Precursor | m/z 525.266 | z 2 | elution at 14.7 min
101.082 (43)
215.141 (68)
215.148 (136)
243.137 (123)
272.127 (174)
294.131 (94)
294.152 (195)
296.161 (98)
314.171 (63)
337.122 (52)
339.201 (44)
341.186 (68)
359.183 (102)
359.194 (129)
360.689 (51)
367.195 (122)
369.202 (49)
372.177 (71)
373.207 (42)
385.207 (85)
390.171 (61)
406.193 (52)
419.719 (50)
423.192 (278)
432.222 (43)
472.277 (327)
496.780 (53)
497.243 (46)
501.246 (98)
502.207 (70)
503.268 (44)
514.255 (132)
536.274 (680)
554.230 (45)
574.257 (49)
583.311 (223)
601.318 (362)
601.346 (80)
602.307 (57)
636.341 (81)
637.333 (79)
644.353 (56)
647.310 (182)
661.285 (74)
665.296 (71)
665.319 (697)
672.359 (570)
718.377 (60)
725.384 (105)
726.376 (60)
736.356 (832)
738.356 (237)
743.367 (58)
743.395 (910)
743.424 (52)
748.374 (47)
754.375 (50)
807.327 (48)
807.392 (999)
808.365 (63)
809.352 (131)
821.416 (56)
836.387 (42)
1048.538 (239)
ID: ELAAELEM(+15.99)K [99%]
Elemental formula: C44H76N10O17S
Monoisotopic mass: 1048.5111 Da
Cleavages seen: 6 of 8
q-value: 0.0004
Neutral mass: 1048.517 Da
What each peak is: 215.141 is a(2) | 243.137 is b(2) | 272.127 is AAE internal | 294.152 is y(2) | 296.161 is b(3)-H2O | 314.171 is b(3) | 359.194 is y(3)-CH4SO | 367.195 is b(4)-H2O | 372.177 is ELE internal | 385.207 is b(4) | 390.171 is LEM(+15.99) internal | 423.192 is y(3) | 472.277 is y(4)-CH4SO | 514.255 is b(5) | 536.274 is y(4) | 601.318 is y(5)-CH4SO | 647.310 is y(5)-H2O | 665.319 is y(5) | 672.359 is y(6)-CH4SO | 736.356 is y(6) | 738.356 is b(7)-H2O | 743.395 is y(7)-CH4SO | 807.392 is y(7)

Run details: Digest: trypsin. The instrument used was timsTOF Pro.